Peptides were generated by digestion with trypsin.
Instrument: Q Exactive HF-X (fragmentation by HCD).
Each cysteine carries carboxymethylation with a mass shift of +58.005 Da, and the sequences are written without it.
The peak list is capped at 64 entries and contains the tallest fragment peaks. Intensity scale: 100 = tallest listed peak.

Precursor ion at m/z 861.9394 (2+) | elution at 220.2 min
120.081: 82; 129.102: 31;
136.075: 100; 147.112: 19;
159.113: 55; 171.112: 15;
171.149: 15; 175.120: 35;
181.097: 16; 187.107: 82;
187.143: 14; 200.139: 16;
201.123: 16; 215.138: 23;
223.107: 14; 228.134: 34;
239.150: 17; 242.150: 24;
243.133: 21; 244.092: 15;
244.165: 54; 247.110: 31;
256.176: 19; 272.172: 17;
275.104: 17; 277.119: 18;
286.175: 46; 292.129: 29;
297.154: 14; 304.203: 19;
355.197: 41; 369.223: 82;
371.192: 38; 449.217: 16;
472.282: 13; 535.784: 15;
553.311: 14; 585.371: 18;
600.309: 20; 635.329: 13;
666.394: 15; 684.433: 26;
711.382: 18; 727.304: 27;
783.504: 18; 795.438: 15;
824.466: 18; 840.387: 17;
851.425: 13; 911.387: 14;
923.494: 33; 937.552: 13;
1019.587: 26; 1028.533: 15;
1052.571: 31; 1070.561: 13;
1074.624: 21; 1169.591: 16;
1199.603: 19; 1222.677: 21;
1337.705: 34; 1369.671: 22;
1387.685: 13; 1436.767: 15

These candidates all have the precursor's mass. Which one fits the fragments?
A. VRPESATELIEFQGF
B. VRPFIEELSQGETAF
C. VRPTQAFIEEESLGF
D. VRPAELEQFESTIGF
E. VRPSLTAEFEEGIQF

D, peptide VRPAELEQFESTIGF. Ion matches (b and y): 3 for A, 1 for B, 3 for C, 11 for D and 1 for E.

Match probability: 99%
Fragment ions:
ion	m/z
y2	223.11
b2	256.18
b5	553.31
b6	666.39
b7	795.44
b8	923.49
b9	1070.56
b9^2	535.78
b10	1199.60
b10^2	600.31
b12	1387.69
b2-NH3	239.15
b12-H2O	1369.67
internal LEQ	371.19
F immonium	120.08